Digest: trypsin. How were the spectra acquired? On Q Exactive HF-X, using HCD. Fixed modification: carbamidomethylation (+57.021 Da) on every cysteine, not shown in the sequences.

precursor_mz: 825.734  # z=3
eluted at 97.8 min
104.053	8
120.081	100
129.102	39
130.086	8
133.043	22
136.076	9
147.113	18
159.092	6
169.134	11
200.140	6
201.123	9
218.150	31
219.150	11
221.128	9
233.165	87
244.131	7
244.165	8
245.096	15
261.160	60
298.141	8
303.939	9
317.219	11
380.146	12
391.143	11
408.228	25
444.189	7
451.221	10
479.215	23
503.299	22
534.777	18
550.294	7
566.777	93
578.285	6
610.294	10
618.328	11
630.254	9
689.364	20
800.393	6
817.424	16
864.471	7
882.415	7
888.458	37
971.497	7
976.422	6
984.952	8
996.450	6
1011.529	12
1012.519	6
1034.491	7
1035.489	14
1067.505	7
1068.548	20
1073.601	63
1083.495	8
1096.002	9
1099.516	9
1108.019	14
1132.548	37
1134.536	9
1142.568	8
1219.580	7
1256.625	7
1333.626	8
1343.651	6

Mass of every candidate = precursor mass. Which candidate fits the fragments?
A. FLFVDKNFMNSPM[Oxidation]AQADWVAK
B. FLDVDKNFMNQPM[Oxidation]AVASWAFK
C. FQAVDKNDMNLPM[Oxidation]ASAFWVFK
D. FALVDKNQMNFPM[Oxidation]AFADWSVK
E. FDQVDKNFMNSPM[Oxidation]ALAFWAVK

Answer: A
Matched fragment ions of the b and y series: 24 for A, 3 for B, 2 for C, 1 for D and 3 for E.

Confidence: 0.99
Peak assignments: y_1 = 147.113, y_2 = 218.150, y_3 = 317.219, y_4 = 503.299, y_5 = 618.328, y_6 = 689.364, y_7 = 817.424, y_8 = 888.458, y_9 = 1035.489, y_10 = 1132.548, y_10(2+) = 566.777, y_11 = 1219.580, y_11(2+) = 610.294, y_12 = 1333.626, y_17(2+) = 984.952, y_18(2+) = 1034.491, y_19(2+) = 1108.019, b_2 = 261.160, b_3 = 408.228, b_7 = 864.471, b_8 = 1011.529, b_9 = 1142.568, b_10 = 1256.625, b_11 = 1343.651, y_1-H2O = 129.102, y_1-NH3 = 130.086, y_2-H2O = 200.140, y_2-NH3 = 201.123, y_7-NH3 = 800.393, y_9-CH4SO = 971.497, y_10-CH4SO = 1068.548, y_10-CH4SO(2+) = 534.777, y_19-NH3(2+) = 1099.516, a_2 = 233.165, int DK = 244.131, int PM[Oxidation] = 245.096, int PM[Oxidation]AQ = 444.189, int PM[Oxidation]AQAD = 630.254, immonium M = 104.053, immonium F = 120.081, immonium W = 159.092